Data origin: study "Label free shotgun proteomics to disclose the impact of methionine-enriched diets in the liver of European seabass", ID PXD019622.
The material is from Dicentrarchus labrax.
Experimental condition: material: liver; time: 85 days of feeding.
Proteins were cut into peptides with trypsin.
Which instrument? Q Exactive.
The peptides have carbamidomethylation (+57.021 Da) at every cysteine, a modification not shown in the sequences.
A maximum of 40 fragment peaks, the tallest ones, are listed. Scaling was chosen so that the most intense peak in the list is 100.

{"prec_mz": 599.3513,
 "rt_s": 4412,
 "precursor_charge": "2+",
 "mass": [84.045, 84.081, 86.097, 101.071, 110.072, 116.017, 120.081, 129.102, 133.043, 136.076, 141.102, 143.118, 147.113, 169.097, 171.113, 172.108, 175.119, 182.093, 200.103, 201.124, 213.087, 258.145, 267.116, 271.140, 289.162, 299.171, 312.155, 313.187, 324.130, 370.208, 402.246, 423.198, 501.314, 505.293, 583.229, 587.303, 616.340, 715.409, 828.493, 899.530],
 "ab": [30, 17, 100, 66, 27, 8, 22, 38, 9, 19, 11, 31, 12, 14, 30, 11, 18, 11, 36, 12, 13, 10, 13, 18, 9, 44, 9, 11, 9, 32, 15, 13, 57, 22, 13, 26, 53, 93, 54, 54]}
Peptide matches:
1. VAQAIVDVINR	0.99
PTMs: none
Chemical formula: C52H92N16O16
Calculated mass: 1196.6877 Da
Share of listed intensity explained: 72%
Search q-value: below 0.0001
Species: Dicentrarchus labrax
Observed mass: 1196.688 Da
Peaks accounted for:
* 86.097 = L/I immonium
* 715.409 = y6
* 101.071 = Q immonium
* 501.314 = y4
* 828.493 = y7
* 899.530 = y8
* 616.340 = y5
* 299.171 = b3
* 200.103 = int(AQ)
* 370.208 = b4
* 143.118 = a2
* 171.113 = b2
* 84.045 = Q-NH3 immonium
* 505.293 = y9-H2O++
* 271.140 = int(AQA)
* 175.119 = y1
* 402.246 = y3
* 313.187 = int(QAI)
* 172.108 = int(AQ-CO)
* 289.162 = y2